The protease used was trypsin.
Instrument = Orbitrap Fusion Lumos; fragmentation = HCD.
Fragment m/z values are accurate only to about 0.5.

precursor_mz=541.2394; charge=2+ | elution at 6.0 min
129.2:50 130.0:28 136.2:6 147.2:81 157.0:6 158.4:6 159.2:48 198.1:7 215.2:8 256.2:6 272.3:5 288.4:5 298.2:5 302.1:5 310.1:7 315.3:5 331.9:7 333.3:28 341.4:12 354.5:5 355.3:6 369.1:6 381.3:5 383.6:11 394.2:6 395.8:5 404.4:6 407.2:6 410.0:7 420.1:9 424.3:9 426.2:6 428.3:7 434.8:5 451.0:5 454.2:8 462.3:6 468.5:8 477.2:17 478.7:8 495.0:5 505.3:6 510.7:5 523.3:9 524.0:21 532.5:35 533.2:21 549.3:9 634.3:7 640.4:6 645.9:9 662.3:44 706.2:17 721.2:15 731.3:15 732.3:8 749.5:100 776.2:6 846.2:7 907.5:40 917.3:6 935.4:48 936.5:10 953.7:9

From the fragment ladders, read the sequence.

In neutral form, the 2+ precursor at m/z 541.2394 has a mass of 1080.464 Da.

The y ions, taken from the C-terminus, build up from water plus a proton (19.018):
y1 147.2: +128.2 = K/Q
y2 333.3: +186.1 = W
y4 549.3: +216.0 = possibly D + T, or E + S (order not shown)
How far from the last y ion to MH+? 532.2 = an unresolved gap

The b ions, taken from the N-terminus, build up from a proton (1.007):
b(n) 404.4: +403.4 = an unresolved gap
b(n) 533.2: +128.8 = E
b(n) 662.3: +129.1 = E
b(n) 749.5: +87.2 = S
b(n) 935.4: +185.9 = W
What is left from the last b ion to MH+ less water: 128.1 = K/Q

These steps get as far as <gap 403.4>EESW(K/Q), leaving the gaps open.

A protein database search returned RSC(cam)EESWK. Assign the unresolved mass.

Gap 403.4 -> RSC(cam) (403.164)
Its calculated mass is 1080.466 Da, and the precursor gives 1080.464.

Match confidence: 99%
Ions assigned: 147.2 y1, 333.3 y2, 549.3 y4, 404.4 b3, 533.2 b4, 662.3 b5, 749.5 b6, 935.4 b7, 468.5 b7++, 315.3 y2-H2O, 731.3 b6-H2O, 129.2 a1, 634.3 a5, 907.5 a7 or y7-H2O, 532.5 precursor-H2O++, 159.2 imm(W), 936.5 b7 isotope